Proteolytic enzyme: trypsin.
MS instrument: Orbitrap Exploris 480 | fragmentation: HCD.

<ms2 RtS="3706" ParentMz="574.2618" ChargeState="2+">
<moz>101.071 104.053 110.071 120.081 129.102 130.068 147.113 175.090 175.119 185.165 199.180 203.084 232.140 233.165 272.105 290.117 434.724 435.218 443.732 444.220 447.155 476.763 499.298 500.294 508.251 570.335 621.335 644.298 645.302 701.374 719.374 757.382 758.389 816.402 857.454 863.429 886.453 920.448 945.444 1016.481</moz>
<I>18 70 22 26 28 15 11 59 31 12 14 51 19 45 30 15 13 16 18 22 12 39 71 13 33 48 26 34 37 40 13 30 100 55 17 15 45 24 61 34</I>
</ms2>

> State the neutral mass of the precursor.
Neutral mass: 1146.509 Da; formula: (m/z − 1.00728) × 2.

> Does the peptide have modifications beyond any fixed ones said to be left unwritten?
None to report.

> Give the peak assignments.
175.119 -> y1 +R; 499.298 -> y4 +PNL; 570.335 -> y5 +A; 701.374 -> y6 +M; 816.402 -> y7 +D; 945.444 -> y8 +E; 1016.481 -> y9 +A; 203.084 -> b2 +MA; 447.155 -> b4 +ED; 175.090 -> a2; 104.053 -> Imm-M

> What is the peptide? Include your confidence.
MAEDMAPNLR (0.90)
Probable co-eluting peptide: GTMVLAEPDGR (2+), giving 232.140 -> y2; 290.117 -> b3; 444.220 -> y4; 644.298 -> y6; 757.382 -> y7